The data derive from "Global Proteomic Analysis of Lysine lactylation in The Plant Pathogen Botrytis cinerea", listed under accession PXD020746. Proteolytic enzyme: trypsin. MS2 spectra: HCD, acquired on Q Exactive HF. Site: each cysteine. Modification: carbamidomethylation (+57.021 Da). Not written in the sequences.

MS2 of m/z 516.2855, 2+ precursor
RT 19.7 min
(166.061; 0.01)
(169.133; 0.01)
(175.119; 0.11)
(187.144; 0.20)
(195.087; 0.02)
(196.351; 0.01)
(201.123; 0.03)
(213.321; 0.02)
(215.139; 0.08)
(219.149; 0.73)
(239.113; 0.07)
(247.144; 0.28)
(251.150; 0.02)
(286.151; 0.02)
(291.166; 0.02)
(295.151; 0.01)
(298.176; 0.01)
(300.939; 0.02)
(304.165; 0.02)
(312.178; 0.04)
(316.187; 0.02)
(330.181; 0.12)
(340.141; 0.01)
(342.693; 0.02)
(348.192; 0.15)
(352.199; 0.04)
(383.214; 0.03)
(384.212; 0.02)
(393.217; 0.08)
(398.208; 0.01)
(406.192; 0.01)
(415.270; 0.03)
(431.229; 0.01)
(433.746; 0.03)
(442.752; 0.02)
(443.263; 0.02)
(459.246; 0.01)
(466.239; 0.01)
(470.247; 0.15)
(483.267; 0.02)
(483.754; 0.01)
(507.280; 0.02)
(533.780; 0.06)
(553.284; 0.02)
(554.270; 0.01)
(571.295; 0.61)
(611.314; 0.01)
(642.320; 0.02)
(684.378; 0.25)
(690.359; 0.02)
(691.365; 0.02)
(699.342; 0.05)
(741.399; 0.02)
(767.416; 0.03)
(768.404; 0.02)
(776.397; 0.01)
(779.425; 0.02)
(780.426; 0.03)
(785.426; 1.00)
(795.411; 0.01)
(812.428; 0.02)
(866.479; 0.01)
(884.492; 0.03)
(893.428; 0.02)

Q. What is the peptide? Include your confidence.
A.
- FVTITSAHR | confident, 99%

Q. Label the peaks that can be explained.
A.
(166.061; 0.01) none
(169.133; 0.01) none
(175.119; 0.11) y1
(187.144; 0.20) internal-TI-CO
(195.087; 0.02) none
(196.351; 0.01) none
(201.123; 0.03) internal-VT
(213.321; 0.02) none
(215.139; 0.08) internal-TI
(219.149; 0.73) a2
(239.113; 0.07) none
(247.144; 0.28) b2
(251.150; 0.02) none
(286.151; 0.02) y5++
(291.166; 0.02) none
(295.151; 0.01) y2-NH3
(298.176; 0.01) internal-TIT-H2O
(300.939; 0.02) none
(304.165; 0.02) none
(312.178; 0.04) y2
(316.187; 0.02) internal-TIT
(330.181; 0.12) b3-H2O
(340.141; 0.01) none
(342.693; 0.02) y6++
(348.192; 0.15) b3
(352.199; 0.04) none
(383.214; 0.03) y3
(384.212; 0.02) y7-H2O++
(393.217; 0.08) y7++
(398.208; 0.01) none
(406.192; 0.01) none
(415.270; 0.03) none
(431.229; 0.01) none
(433.746; 0.03) y8-H2O++
(442.752; 0.02) y8++
(443.263; 0.02) b4-H2O
(459.246; 0.01) none
(466.239; 0.01) none
(470.247; 0.15) y4
(483.267; 0.02) none
(483.754; 0.01) none
(507.280; 0.02) precursor-H2O++
(533.780; 0.06) none
(553.284; 0.02) y5-H2O
(554.270; 0.01) y5-NH3
(571.295; 0.61) y5
(611.314; 0.01) none
(642.320; 0.02) none
(684.378; 0.25) y6
(690.359; 0.02) none
(691.365; 0.02) none
(699.342; 0.05) none
(741.399; 0.02) none
(767.416; 0.03) y7-H2O
(768.404; 0.02) y7-NH3
(776.397; 0.01) none
(779.425; 0.02) none
(780.426; 0.03) none
(785.426; 1.00) y7
(795.411; 0.01) none
(812.428; 0.02) none
(866.479; 0.01) y8-H2O
(884.492; 0.03) y8
(893.428; 0.02) none

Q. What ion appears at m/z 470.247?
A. Assignment for m/z 470.247: y4, i.e. the last 4 residues (SAHR), charge 1+.